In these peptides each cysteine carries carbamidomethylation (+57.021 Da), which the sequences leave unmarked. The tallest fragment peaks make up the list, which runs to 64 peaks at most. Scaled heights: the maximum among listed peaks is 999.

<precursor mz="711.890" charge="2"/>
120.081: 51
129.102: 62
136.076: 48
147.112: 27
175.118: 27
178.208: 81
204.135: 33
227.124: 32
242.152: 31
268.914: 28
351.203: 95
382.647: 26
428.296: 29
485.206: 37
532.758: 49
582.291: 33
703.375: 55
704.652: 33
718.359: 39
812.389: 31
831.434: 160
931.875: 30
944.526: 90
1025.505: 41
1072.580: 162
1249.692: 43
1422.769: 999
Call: RSPTEFLLQFGK (confidence 99%)
PTMs: none; Matched intensity: 75%; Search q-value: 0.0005; Source protein: Coiled-coil domain-containing protein 97 (LOC113497170, A0A7E5VVS6); Location: 62-73; Taxon: Trichoplusia ni; Neutral mass: 1421.765 Da; Residues whose order the peaks leave open: R1-F6
Ions assigned: immonium F at 120.081, y1-H2O at 129.102, y1 at 147.112, y2 at 204.135, y3 at 351.203, precursor-NH3(2+) at 703.375, b6 at 718.359, b7 at 831.434, b8 at 944.526, b9 at 1072.580, precursor at 1422.769

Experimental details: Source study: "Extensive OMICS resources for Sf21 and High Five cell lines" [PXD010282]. The study covers Spodoptera frugiperda and Trichoplusia ni. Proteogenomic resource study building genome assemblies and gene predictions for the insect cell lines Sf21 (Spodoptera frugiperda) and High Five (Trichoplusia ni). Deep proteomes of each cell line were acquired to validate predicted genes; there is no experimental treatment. Conditions of this sample: strain: High Five; material: cells; extract: tryptic peptides, high pH reversed-phase prefractionated; method: MaxQuant Andromeda peak list, HCD FTMS. Digestion protease: trypsin. Charge deconvolution was applied to those fragments whose charge was readable.